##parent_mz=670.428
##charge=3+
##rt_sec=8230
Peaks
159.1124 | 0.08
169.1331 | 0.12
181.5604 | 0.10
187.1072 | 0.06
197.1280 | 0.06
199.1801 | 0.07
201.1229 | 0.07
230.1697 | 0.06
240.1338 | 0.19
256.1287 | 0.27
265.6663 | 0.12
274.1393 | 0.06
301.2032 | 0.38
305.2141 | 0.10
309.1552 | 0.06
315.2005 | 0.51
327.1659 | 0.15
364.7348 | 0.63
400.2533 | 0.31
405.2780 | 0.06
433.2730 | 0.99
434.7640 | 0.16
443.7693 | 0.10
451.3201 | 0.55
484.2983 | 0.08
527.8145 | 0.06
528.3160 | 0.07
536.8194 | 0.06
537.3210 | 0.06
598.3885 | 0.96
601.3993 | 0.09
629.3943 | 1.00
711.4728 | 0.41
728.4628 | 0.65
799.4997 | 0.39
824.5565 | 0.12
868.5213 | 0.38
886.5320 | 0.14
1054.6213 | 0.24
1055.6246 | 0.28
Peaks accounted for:
  451.32 y1 +K(tmtpro)
  598.39 y2 +F
  711.47 y3 +I
  824.56 y4 +L
  433.27 b1 +(tmtpro)-Q
  629.39 b3 +PV
  728.46 b4 +V
  799.50 b5 +A
  886.53 b6 +S
  868.52 b6-H2O
  1054.62 b8-H2O
  405.28 a1
  601.40 a3
  159.11 int. SV-CO
  169.13 int. PV-CO
  187.11 int. SV
  197.13 int. PV
  201.12 int. SL
  256.13 int. SVS-H2O
  274.14 int. SVS
  305.21 intact tag
  1055.62 b8-H2O M+1
Possible identities: {"(tmtpro)-QPVVASVSLLIFK(tmtpro)": 0.99}
Elemental formula: C83[13C]14H163N17[15N]4O23
Calculated monoisotopic mass: 2008.2582 Da
Matched intensity: 69%
Cleavages seen: 9 of 12
Protein: Enoyl-[acyl-carrier-protein] reductase, mitochondrial (MECR, Q9BV79)
Residues: 291-303
Organism: Homo sapiens
Measured neutral mass: 2008.262 Da

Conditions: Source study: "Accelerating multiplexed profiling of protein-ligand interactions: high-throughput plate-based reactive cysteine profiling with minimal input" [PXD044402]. Organism of origin: Homo sapiens. Conditions of this sample: strain: HEK293T; material: cell lysate; extract: DBIA-labelled cysteine peptides, streptavidin enrichment. Proteins were subjected to digestion with trypsin. The mass spectrometer used was Orbitrap Eclipse, with HCD as the fragmentation method.